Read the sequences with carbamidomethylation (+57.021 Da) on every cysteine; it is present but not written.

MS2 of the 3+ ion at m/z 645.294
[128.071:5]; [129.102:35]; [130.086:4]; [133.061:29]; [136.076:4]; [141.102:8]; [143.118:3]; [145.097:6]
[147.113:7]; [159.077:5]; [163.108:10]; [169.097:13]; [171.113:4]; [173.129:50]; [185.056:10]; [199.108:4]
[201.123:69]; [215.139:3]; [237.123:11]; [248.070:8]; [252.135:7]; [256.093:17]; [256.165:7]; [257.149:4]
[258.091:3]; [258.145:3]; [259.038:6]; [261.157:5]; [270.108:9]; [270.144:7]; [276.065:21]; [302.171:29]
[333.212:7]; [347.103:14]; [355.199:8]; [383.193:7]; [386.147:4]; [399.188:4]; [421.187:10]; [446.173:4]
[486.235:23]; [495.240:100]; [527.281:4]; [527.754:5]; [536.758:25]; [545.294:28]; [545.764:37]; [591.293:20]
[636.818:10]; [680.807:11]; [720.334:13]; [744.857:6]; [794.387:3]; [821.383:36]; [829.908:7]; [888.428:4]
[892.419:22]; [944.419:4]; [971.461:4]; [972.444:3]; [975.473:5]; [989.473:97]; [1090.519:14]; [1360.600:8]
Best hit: DCAVKPCQSDEVP(ox)DGIK (confidence 0.40)
Measured neutral mass: 1932.860 Da
Explained peaks:
147.113 → y1
545.294 → y5
888.428 → y8
975.473 → y9
1360.600 → y12
680.807 → y12++
744.857 → y13++
794.387 → y14++
829.908 → y15++
276.065 → b2
347.103 → b3
446.173 → b4
129.102 → y1-H2O
130.086 → y1-NH3
527.281 → y5-H2O
821.383 → y15-NH3++
248.070 → a2

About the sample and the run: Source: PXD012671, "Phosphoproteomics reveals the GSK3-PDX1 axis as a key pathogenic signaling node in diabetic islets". Species in the dataset: Homo sapiens and Mus musculus. Sample conditions: material: pancreatic islets. Proteins were subjected to digestion with trypsin. Acquisition: HCD on Q Exactive.